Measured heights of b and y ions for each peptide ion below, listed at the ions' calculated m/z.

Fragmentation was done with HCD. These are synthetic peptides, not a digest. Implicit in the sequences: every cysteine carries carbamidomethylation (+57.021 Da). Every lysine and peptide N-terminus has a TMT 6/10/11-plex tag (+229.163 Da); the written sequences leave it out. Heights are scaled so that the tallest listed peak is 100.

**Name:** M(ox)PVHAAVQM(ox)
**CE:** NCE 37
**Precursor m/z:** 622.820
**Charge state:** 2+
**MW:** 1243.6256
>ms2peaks
166.053 / 16.0 [y1]; 294.112 / 12.0 [y2]; 355.696 / 100.0 [b4(2+)]; 377.206 / 19.0 [b1]; 391.215 / 85.0 [b5(2+)]
393.180 / 3.0 [y3]; 426.734 / 82.0 [b6(2+)]; 474.258 / 3.0 [b2]; 476.268 / 14.0 [b7(2+)]; 540.297 / 2.0 [b8(2+)]
573.327 / 33.0 [b3]; 710.386 / 12.0 [b4]; 781.423 / 9.0 [b5]; 852.460 / 12.0 [b6]; 951.528 / 5.0 [b7]

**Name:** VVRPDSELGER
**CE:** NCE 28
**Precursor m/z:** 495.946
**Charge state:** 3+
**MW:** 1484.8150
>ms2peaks
175.119 / 45.0 [y1]; 292.708 / 26.0 [b3(2+)]; 329.239 / 7.0 [b1]; 361.183 / 9.0 [y3]; 398.748 / 100.0 [b5(2+)]
442.264 / 4.0 [b6(2+)]; 451.714 / 7.0 [y8(2+)]; 474.267 / 18.0 [y4]; 506.785 / 21.0 [b7(2+)]; 563.327 / 8.0 [b8(2+)]
579.299 / 2.0 [y10(2+)]; 591.838 / 10.0 [b9(2+)]; 603.310 / 4.0 [y5]; 656.359 / 25.0 [b10(2+)]; 690.342 / 24.0 [y6]
902.421 / 5.0 [y8]

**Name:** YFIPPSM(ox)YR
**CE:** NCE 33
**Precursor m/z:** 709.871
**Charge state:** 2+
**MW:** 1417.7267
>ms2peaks
175.119 / 19.0 [y1]; 338.182 / 6.0 [y2]; 393.234 / 41.0 [b1]; 540.302 / 66.0 [b2]; 653.386 / 100.0 [b3]
766.355 / 36.0 [y6]; 879.439 / 5.0 [y7]; 934.524 / 3.0 [b6]; 1026.508 / 8.0 [y8]; 1081.559 / 2.0 [b7]

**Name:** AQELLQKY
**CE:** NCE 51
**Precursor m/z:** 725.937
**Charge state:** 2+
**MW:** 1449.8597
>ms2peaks
301.207 / 85.0 [b1]; 429.266 / 78.0 [b2]; 539.339 / 10.0 [y2]; 558.308 / 100.0 [b3]; 667.398 / 3.0 [y3]
671.393 / 24.0 [b4]; 780.482 / 1.0 [y4]; 784.477 / 4.0 [b5]

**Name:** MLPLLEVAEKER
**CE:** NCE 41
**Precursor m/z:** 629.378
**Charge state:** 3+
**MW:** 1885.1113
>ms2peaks
175.119 / 46.0 [y1]; 304.162 / 4.0 [y2]; 331.213 / 14.0 [y3(2+)]; 361.211 / 86.0 [b1]; 395.735 / 4.0 [y4(2+)]
431.253 / 5.0 [y5(2+)]; 474.295 / 100.0 [b2]; 480.787 / 30.0 [y6(2+)]; 545.309 / 5.0 [y7(2+)]; 571.348 / 10.0 [b3]
601.851 / 11.0 [y8(2+)]; 658.393 / 5.0 [y9(2+)]; 661.419 / 7.0 [y3]; 684.432 / 64.0 [b4]; 706.919 / 66.0 [y10(2+)]
763.461 / 17.0 [y11(2+)]; 790.462 / 10.0 [y4]; 791.986 / 2.0 [b10(2+)]; 797.516 / 24.0 [b5]; 856.507 / 9.0 [b11(2+)]
861.499 / 24.0 [y5]; 926.558 / 25.0 [b6]; 960.568 / 19.0 [y6]; 1025.627 / 3.0 [b7]; 1089.610 / 23.0 [y7]
1096.664 / 3.0 [b8]; 1202.694 / 15.0 [y8]; 1225.706 / 3.0 [b9]; 1315.778 / 9.0 [y9]; 1412.831 / 26.0 [y10]

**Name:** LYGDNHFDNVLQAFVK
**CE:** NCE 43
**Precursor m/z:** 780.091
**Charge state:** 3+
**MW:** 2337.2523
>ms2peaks
343.254 / 27.0 [b1]; 376.276 / 75.0 [y1]; 465.238 / 56.0 [b6(2+)]; 475.344 / 40.0 [y2]; 506.318 / 12.0 [b2]
538.772 / 13.0 [b7(2+)]; 563.339 / 6.0 [b3]; 596.285 / 66.0 [b8(2+)]; 622.413 / 34.0 [y3]; 653.307 / 43.0 [b9(2+)]
678.366 / 69.0 [b4]; 693.450 / 35.0 [y4]; 702.841 / 11.0 [b10(2+)]; 759.383 / 2.0 [b11(2+)]; 792.409 / 100.0 [b5]
821.508 / 15.0 [y5]; 929.468 / 12.0 [b6]; 934.592 / 12.0 [y6]; 1033.661 / 1.0 [y7]; 1191.563 / 2.0 [b8]
1305.606 / 1.0 [b9]

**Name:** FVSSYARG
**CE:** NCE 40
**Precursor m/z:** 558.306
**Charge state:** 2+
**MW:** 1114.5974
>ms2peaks
232.140 / 20.0 [y2]; 303.178 / 18.0 [y3]; 377.239 / 85.0 [b1]; 466.241 / 16.0 [y4]; 476.307 / 34.0 [b2]
520.790 / 19.0 [b7(2+)]; 553.273 / 15.0 [y5]; 563.339 / 44.0 [b3]; 640.305 / 31.0 [y6]; 650.371 / 100.0 [b4]
739.373 / 47.0 [y7]; 813.434 / 33.0 [b5]

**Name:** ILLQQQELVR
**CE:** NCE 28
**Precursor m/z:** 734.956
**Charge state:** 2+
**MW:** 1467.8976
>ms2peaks
175.119 / 61.0 [y1]; 274.187 / 7.0 [y2]; 343.254 / 100.0 [b1]; 387.271 / 30.0 [y3]; 456.338 / 55.0 [b2]
516.314 / 6.0 [y4]; 569.422 / 39.0 [b3]; 644.373 / 9.0 [y5]; 697.481 / 27.0 [b4]; 772.431 / 16.0 [y6]
825.540 / 16.0 [b5]; 900.490 / 24.0 [y7]; 953.598 / 8.0 [b6]; 1013.574 / 29.0 [y8]; 1082.641 / 22.0 [b7]
1126.658 / 57.0 [y9]; 1195.725 / 12.0 [b8]; 1294.793 / 16.0 [b9]

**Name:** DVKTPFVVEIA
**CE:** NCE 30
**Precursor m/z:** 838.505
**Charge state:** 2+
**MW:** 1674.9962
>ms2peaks
203.139 / 3.0 [y2]; 345.197 / 3.0 [b1]; 444.266 / 1.0 [b2]; 573.850 / 14.0 [b6(2+)]; 623.384 / 35.0 [b7(2+)]
672.918 / 35.0 [b8(2+)]; 737.440 / 100.0 [b9(2+)]; 793.982 / 40.0 [b10(2+)]; 801.523 / 1.0 [b3]; 902.571 / 2.0 [b4]
1146.692 / 1.0 [b6]; 1245.761 / 2.0 [b7]; 1344.829 / 2.0 [b8]; 1473.872 / 1.0 [b9]

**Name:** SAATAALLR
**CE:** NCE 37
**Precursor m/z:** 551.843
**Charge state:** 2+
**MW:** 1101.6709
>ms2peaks
175.119 / 58.0 [y1]; 288.203 / 3.0 [y2]; 317.202 / 10.0 [b1]; 388.239 / 9.0 [b2]; 401.287 / 3.0 [y3]
459.276 / 11.0 [b3]; 472.324 / 4.0 [y4]; 543.361 / 9.0 [y5]; 560.324 / 19.0 [b4]; 631.361 / 45.0 [b5]
644.409 / 8.0 [y6]; 702.398 / 100.0 [b6]; 715.446 / 12.0 [y7]; 786.483 / 16.0 [y8]; 815.482 / 51.0 [b7]
928.567 / 16.0 [b8]

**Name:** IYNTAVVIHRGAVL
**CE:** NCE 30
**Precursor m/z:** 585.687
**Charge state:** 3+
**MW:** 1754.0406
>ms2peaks
132.102 / 13.0 [y1]; 231.170 / 7.0 [y2]; 326.698 / 19.0 [y6(2+)]; 343.254 / 12.0 [b1]; 383.240 / 21.0 [y7(2+)]
432.774 / 19.0 [y8(2+)]; 482.309 / 16.0 [y9(2+)]; 506.318 / 21.0 [b2]; 515.330 / 16.0 [y5]; 517.827 / 3.0 [y10(2+)]
620.361 / 27.0 [b3]; 620.866 / 4.0 [b9(2+)]; 652.389 / 86.0 [y6]; 698.917 / 4.0 [b10(2+)]; 721.408 / 54.0 [b4]
727.427 / 9.0 [b11(2+)]; 762.946 / 19.0 [b12(2+)]; 765.473 / 86.0 [y7]; 792.445 / 100.0 [b5]; 812.480 / 6.0 [b13(2+)]
864.541 / 80.0 [y8]; 891.514 / 61.0 [b6]; 963.610 / 41.0 [y9]; 990.582 / 21.0 [b7]; 1034.647 / 6.0 [y10]
1103.666 / 5.0 [b8]

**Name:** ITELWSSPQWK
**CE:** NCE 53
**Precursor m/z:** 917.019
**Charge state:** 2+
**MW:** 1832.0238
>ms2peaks
343.254 / 87.0 [b1]; 376.276 / 34.0 [y1]; 444.302 / 58.0 [b2]; 562.355 / 19.0 [y2]; 573.345 / 100.0 [b3]
686.429 / 25.0 [b4]; 690.414 / 2.0 [y3]; 787.466 / 5.0 [y4]; 872.508 / 3.0 [b5]; 959.540 / 2.0 [b6]

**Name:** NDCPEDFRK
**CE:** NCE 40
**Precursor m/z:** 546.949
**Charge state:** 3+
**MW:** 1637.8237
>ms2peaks
266.692 / 2.0 [y2(2+)]; 340.226 / 100.0 [y3(2+)]; 344.213 / 6.0 [b1]; 376.276 / 22.0 [y1]; 397.740 / 5.0 [y4(2+)]
459.240 / 26.0 [b2]; 510.787 / 4.0 [y6(2+)]; 590.803 / 15.0 [y7(2+)]; 619.271 / 15.0 [b3]; 648.316 / 2.0 [y8(2+)]
679.445 / 2.0 [y3]; 845.366 / 3.0 [b5]; 960.393 / 14.0 [b6]